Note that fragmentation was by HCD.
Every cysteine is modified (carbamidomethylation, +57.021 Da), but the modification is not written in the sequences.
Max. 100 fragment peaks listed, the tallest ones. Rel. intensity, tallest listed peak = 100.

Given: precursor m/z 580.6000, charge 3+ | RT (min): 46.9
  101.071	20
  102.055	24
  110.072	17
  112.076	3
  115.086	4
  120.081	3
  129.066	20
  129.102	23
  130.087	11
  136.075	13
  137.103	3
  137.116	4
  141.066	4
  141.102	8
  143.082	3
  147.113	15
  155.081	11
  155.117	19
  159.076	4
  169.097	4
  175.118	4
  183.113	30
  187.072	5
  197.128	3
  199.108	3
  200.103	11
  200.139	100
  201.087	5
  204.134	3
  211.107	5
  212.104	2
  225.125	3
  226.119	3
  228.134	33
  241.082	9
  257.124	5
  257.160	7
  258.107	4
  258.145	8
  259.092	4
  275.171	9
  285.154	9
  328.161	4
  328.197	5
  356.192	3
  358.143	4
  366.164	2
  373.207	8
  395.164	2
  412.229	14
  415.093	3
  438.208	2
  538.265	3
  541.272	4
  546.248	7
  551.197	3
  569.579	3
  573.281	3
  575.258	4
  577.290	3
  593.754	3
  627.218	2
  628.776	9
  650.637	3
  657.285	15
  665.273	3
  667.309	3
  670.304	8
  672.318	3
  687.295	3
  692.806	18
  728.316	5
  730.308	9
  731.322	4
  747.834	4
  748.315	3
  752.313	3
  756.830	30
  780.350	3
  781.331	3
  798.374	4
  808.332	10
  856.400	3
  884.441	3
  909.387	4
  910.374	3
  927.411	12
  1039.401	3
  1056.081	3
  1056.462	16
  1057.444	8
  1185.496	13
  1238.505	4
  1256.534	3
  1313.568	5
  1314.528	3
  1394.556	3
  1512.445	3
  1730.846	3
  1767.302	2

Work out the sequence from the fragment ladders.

Precursor m/z 580.6000 at 3+ works out to 1738.778 Da neutral mass.

With water plus a proton (19.018) as the starting point, the y ladder from the C-terminus reads:
y1 147.113: +128.095 = K
y2 275.171: +128.058 = Q
y3 412.229: +137.058 = H
y4 541.272: +129.043 = E
y5 670.304: +129.032 = E
y6 798.374: +128.070 = Q
y7 927.411: +129.037 = E
y8 1056.462: +129.051 = E
y9 1185.496: +129.034 = E
y10 1256.534: +71.038 = A
y11 1313.568: +57.034 = G
Remainder from the last y ion to MH+: 426.22 = a gap, left open

Stepping through the b ions from the N-terminus, beginning from a proton (1.007):
b2 228.134: +227.127 = a mass that would fit A + R, or L/I + N, or Q + V
b3 285.154: +57.020 = G
b4 356.192: +71.038 = A

From b 356.192, y 1313.568 and the neutral mass: 71.03 = A

Combined: [227.127]GAAGAEEEQEEHQK. These steps give only the mass of each gap.

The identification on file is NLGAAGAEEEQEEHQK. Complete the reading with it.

227.127: NL, 227.127 by calculation
Calculated mass 1738.776 Da; observed 1738.778 Da.

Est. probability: 0.99
What each peak is: 101.071 -> Q immonium; 102.055 -> E immonium; 110.072 -> H immonium; 115.086 -> internal AA-CO; 129.066 -> internal GA; 129.102 -> y1-H2O; 130.087 -> y1-NH3; 143.082 -> internal AA; 147.113 -> y1; 200.103 -> internal GAA; 200.139 -> a2; 201.087 -> internal AE; 211.107 -> b2-NH3; 228.134 -> b2; 241.082 -> internal EE-H2O; 257.124 -> internal GAAG; 257.160 -> a3; 258.107 -> internal EQ; 258.145 -> y2-NH3; 259.092 -> internal EE; 275.171 -> y2; 285.154 -> b3; 328.197 -> a4; 356.192 -> b4; 395.164 -> internal EHQ; 412.229 -> y3; 538.265 -> b7-NH3; 541.272 -> y4; 628.776 -> y10^2; 657.285 -> y11^2; 667.309 -> b8-NH3; 670.304 -> y5; 692.806 -> y12^2; 728.316 -> y13^2; 747.834 -> y14-H2O^2; 748.315 -> y14-NH3^2; 756.830 -> y14^2; 780.350 -> y6-H2O; 798.374 -> y6; 910.374 -> y7-NH3; 927.411 -> y7; 1056.462 -> y8; 1185.496 -> y9; 1238.505 -> y10-H2O; 1256.534 -> y10; 1313.568 -> y11